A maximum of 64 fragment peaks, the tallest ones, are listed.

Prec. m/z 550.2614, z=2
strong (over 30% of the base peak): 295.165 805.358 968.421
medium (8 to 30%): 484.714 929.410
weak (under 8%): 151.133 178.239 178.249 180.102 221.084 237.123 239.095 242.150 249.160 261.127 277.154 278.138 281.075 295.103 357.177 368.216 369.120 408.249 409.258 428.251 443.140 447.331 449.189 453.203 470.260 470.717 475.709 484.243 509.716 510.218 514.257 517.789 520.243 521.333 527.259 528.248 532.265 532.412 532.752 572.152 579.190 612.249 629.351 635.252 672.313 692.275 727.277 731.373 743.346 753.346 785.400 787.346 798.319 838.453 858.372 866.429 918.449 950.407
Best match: GLDM(ox)QMIIY
Posterior probability: 0.65
Also possible: GLDMQM(ox)IIY, probability 0.30
The peaks do not settle the modification site.
Source protein: Phosphatidylinositol 3-kinase C2 domain-containing subunit gamma (PIK3C2G, O75747)
Protein positions: 988-996
Taxon: Homo sapiens
Peaks accounted for, taking the likeliest candidate: 295.17 y2; 408.25 y3; 929.41 y7; 692.28 b6; 805.36 b7; 918.45 b8; 277.15 y2-H2O; 787.35 b7-H2O

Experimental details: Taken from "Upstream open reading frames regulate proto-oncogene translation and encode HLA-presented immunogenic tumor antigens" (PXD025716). Sample source (organism): Homo sapiens. Recorded for this sample: material: CD34-enriched hematopoietic progenitor cells from mobilized blood; clinical group: benign (no hematological malignancy); extract: HLA class I peptides (W6/32 immunoaffinity); method: nano-LC-MS/MS, Orbitrap Fusion Lumos, CID, positive. No enzymatic digestion preceded the measurement of these peptides. Fragmentation type: CID.